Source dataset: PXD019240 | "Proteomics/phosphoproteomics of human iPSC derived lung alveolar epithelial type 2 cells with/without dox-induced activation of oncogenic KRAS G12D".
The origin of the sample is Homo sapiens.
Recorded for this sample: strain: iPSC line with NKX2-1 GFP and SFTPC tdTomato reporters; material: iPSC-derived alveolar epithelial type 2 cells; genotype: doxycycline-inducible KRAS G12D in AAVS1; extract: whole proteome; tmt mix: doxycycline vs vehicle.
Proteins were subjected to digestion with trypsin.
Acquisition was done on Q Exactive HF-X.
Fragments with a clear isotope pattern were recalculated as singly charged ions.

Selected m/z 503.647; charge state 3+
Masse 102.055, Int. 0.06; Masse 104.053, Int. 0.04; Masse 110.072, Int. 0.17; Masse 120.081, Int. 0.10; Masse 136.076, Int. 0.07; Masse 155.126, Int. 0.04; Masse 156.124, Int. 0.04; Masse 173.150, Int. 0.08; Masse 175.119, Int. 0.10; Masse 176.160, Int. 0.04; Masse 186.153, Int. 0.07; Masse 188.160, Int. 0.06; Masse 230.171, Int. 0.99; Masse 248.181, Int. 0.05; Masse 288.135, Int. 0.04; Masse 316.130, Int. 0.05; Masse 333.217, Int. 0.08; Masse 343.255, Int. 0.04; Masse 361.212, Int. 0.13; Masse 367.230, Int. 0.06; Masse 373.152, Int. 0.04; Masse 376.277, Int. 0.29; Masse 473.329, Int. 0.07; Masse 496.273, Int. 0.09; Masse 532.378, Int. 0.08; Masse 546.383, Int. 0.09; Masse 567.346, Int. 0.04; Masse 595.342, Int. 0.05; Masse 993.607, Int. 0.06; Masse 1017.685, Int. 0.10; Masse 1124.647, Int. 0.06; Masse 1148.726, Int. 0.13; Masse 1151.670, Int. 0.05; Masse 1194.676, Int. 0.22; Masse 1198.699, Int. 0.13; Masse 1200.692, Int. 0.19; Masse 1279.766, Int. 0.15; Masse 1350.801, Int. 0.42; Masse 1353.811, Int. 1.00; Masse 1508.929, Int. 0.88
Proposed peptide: [TMT6plex]-MMGGK[TMT6plex]GLK[TMT6plex] 90%
Modified residues: a TMT 6/10/11-plex tag on the N-terminus, a TMT 6/10/11-plex tag on K5 and a TMT 6/10/11-plex tag on K8
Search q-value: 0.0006
Protein match: Glycine dehydrogenase (decarboxylating), mitochondrial (GLDC, P23378)
Protein positions: 820-827
Measured neutral mass: 1507.919 Da
Annotation: imm. M (104.053); tag ion (230.171); a1 (333.217); b1 (361.212); y1 (376.277); y3 (546.383); y6 (1017.685); y7 (1148.726); parent (1508.929)